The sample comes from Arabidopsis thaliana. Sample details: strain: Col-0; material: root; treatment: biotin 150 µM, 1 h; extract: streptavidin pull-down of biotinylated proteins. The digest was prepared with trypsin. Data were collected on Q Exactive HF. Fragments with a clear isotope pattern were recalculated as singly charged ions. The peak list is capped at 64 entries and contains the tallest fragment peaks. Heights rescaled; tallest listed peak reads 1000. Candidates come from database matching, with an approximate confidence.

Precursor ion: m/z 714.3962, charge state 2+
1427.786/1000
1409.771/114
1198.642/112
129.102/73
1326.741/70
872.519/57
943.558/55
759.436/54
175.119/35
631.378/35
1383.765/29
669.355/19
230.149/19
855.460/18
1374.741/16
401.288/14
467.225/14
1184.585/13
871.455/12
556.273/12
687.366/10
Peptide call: TKN[Ammonia-loss]GTALQTELIR, probability 0.70
Precursor neutral mass: 1426.778 Da
Ions assigned:
175.119	y1
230.149	b2
401.288	y3
467.225	b5-18
556.273	b6
631.378	y5
669.355	b7
759.436	y6
872.519	y7
943.558	y8
1198.642	y11
1326.741	y12
1427.786	precursor